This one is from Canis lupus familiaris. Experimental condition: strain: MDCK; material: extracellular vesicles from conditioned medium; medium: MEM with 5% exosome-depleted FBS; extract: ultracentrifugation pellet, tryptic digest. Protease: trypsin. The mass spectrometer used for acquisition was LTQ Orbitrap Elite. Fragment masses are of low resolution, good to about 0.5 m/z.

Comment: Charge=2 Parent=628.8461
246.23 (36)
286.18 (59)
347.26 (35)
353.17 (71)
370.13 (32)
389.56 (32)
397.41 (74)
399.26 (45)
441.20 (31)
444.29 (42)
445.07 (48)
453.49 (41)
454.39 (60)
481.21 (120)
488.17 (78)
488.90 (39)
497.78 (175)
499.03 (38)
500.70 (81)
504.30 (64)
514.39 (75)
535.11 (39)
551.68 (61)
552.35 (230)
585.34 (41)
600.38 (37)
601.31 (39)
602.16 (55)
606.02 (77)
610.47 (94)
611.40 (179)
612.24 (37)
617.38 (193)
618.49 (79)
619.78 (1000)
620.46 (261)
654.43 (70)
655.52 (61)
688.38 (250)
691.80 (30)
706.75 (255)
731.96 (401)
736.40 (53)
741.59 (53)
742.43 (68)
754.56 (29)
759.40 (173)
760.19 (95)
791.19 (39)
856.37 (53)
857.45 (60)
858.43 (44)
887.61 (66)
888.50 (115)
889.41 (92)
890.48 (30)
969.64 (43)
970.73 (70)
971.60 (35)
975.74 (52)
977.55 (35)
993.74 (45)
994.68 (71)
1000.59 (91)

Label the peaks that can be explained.
m/z 246.23: y2
m/z 353.17: b3-NH3
m/z 370.13: b3
m/z 481.21: b4-NH3
m/z 500.70: y9^2+
m/z 504.30: y4
m/z 552.35: b5-NH3
m/z 600.38: y5-NH3
m/z 617.38: y5
m/z 618.49: y5 isotope
m/z 619.78: prec-H2O^2+
m/z 688.38: y6
m/z 736.40: b7-NH3
m/z 742.43: y7-NH3
m/z 759.40: y7
m/z 1000.59: y9

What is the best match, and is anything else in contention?
1. QQLQAALEEVK (99%)

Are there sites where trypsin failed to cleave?
Zero.

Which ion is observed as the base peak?
Assignment for m/z 619.78: prec-H2O^2+, i.e. the whole peptide after loss of water.

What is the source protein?
Bone marrow stromal antigen 2 (bst2-1, A0A7R6PQ54), residues 135 to 145; the same sequence is also encoded elsewhere (other genes: 1).